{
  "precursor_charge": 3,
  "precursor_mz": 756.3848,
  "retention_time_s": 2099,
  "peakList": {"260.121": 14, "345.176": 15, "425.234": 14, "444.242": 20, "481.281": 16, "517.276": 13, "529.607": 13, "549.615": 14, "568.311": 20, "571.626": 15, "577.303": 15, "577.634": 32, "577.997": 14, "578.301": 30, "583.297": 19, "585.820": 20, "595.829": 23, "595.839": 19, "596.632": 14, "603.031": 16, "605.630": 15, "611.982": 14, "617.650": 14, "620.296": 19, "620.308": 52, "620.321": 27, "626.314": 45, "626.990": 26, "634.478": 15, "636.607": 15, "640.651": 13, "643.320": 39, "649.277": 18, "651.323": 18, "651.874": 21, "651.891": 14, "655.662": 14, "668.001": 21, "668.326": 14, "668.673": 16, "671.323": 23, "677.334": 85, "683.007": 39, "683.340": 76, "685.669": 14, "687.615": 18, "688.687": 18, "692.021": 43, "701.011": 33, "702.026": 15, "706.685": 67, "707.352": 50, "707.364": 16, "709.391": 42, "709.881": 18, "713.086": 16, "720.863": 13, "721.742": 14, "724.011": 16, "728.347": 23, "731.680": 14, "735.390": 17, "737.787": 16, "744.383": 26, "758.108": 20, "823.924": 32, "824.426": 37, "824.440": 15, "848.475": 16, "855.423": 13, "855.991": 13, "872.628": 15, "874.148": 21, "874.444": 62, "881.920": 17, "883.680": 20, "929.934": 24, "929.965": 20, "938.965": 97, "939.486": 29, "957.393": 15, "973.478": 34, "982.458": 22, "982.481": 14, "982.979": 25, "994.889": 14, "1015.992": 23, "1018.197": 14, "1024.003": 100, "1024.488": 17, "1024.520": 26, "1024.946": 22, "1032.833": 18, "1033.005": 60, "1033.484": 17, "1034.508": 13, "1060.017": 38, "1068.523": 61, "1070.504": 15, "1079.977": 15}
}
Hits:
* SKEVPGHILLDIDNDTESTAL [0.99]
Calculated mass: 2266.1329 Da; Explained intensity: 29%; Bond coverage: 11 of 20; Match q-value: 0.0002; Measured neutral mass: 2266.133 Da
Peaks accounted for: 1024.00 b19-H2O++, 938.97 b17++, 874.44 b16++, 1068.52 b20++, 1033.01 b19++, 709.39 b13++, 1060.02 b20-NH3++, 824.43 b15++ isotope, 973.48 b18-H2O++, 823.92 b15++, 982.98 b18++ isotope, 651.87 b12++, 929.97 b17-H2O++, 444.24 b4+, 1024.49 b19-NH3++, 481.28 b9++, 345.18 b3+, 982.48 b18++, 855.42 y16-NH3++

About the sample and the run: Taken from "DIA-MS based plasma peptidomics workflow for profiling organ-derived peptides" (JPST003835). Origin (species): Mus musculus. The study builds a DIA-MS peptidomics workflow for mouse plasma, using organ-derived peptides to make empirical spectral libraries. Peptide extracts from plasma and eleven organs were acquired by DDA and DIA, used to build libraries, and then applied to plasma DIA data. Conditions of this sample: material: pancreas; extract: endogenous peptide extract. Digestion protocol: none (no protease). The spectra were recorded on timsTOF HT.